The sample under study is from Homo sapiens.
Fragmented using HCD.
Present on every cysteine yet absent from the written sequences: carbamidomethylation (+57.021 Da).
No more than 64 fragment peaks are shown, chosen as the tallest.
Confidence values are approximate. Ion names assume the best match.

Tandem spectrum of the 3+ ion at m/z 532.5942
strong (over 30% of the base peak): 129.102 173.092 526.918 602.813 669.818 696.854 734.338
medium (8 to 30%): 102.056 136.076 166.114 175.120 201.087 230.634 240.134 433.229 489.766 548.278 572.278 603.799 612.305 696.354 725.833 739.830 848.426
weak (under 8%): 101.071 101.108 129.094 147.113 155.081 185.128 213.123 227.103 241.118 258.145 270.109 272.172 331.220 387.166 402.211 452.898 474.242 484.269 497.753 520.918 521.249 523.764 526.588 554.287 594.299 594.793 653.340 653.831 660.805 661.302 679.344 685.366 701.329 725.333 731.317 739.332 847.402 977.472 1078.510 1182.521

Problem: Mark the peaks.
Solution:
| m/z | ion |
|---|---|
| 101.071 | immonium Q |
| 101.108 | a1 |
| 102.056 | immonium E |
| 136.076 | immonium Y |
| 166.114 | y2(2+) |
| 175.120 | y1 |
| 230.634 | y3(2+) |
| 240.134 | b2-18 |
| 241.118 | b2-17 |
| 258.145 | b2 |
| 331.220 | y2 |
| 433.229 | y6(2+) |
| 497.753 | y7(2+) |
| 526.588 | precursor-18(3+) |
| 526.918 | precursor-17(3+) |
| 548.278 | y8(2+) |
| 572.278 | y4-17 |
| 603.799 | y9-17(2+) |
| 612.305 | y9(2+) |
| 660.805 | y10-18(2+) |
| 661.302 | y10-17(2+) |
| 669.818 | y10(2+) |
| 685.366 | y5-17 |
| 725.333 | y11-18(2+) |
| 725.833 | y11-17(2+) |
| 731.317 | b6 |
| 734.338 | y11(2+) |
| 848.426 | y6-17 |
| 977.472 | y7-17 |
| 1078.510 | y8-17 |

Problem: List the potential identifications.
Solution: KEDQTEYLEERR
Reliability: firm, 99%

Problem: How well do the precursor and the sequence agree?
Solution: Expected m/z 532.5935; deviation +1.3 ppm.

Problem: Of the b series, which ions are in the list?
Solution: b2 and b6.

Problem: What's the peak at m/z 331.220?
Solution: Ion: y2. m/z: 331.220. Corresponds to the last 2 residues (RR), charge 1+.